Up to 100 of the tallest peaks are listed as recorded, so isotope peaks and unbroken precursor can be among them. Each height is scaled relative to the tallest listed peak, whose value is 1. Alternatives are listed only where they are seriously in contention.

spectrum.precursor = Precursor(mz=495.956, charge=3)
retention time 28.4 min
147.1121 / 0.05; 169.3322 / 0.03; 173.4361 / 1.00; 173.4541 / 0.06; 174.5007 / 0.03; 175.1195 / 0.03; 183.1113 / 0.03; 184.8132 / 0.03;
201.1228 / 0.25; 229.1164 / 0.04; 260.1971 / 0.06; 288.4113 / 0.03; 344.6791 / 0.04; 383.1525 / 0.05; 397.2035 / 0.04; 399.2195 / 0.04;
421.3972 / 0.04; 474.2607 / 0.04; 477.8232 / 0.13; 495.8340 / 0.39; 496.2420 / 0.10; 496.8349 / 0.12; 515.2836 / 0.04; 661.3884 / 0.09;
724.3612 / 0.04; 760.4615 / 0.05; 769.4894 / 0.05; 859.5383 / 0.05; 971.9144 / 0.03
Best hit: DIPTTVVVASKDLK
How sure: 0.90
Other possibilities: none
Modifications: none | Theoretical neutral mass: 1484.8450 Da | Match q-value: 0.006 | Observed mass: 1484.846 Da
Fragment assignments:
147.1121,y1
201.1228,a2
229.1164,b2
260.1971,y2
661.3884,y6
760.4615,y7
859.5383,y8

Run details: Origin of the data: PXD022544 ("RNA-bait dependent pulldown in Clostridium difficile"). Derived from Clostridioides difficile 630. The sample: strain: 630; material: cell lysate; extract: RNA-bait pull-down eluate (streptavidin beads). The protein sample was treated with trypsin for digestion. The mass spectrometer used was Orbitrap Fusion, with HCD as the fragmentation method.